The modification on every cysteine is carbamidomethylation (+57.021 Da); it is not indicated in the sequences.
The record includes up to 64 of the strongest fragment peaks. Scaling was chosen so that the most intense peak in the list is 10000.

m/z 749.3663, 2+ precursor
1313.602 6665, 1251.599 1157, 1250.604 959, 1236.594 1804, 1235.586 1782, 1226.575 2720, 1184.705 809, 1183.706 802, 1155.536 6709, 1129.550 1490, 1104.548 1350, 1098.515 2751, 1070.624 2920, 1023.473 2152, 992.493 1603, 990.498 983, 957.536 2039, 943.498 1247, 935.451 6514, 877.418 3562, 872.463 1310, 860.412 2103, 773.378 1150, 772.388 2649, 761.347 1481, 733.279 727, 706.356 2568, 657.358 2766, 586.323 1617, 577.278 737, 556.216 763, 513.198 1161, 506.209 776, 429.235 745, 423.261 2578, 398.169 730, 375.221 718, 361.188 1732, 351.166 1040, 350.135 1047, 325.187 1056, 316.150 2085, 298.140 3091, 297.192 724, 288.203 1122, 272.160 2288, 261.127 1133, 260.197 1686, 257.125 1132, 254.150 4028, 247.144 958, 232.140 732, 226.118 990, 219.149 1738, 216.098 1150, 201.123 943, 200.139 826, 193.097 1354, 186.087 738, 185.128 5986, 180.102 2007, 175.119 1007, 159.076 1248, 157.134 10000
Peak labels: a2 (157.13), internal-SA (159.08), b2 (185.13), internal-LS (201.12), internal-SAG (216.10), b3-H2O (254.15), y2 (260.20), b3 (272.16), b4-H2O (325.19), internal-YDA (350.14), internal-AYY (398.17), y3 (423.26), internal-YYDA (513.20), y4 (586.32), y5 (657.36), y6 (772.39), y7 (935.45), y8 (1098.52), y9 (1155.54), y10 (1226.58), y11 (1313.60)
Candidates:
1. ALSAGYYDAYYLK, near certain, 99%
PTMs: none; Chemical formula: C72H100N14O21; Theoretical neutral mass: 1496.7187 Da; Cleavages seen: 10 of 12; Protein: Glutamyl-tRNA(Gln) amidotransferase subunit A (gatA, O66610); Location: 358-370; Organism: Aquifex aeolicus; Measured neutral mass: 1496.718 Da; Residues whose order the peaks leave open: A1-L2, L12-K13

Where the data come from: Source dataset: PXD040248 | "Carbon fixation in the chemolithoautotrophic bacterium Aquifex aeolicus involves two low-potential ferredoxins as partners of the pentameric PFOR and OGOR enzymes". The sample was obtained from Aquifex aeolicus. Sample conditions: strain: VF5; material: cells; medium: SME mineral medium with thiosulfate under H2/CO2; time: late exponential phase; extract: total protein extract (5% SDS), S-Trap digestion. Enzyme used for proteolysis: trypsin. Data were collected with HCD fragmentation on Q Exactive.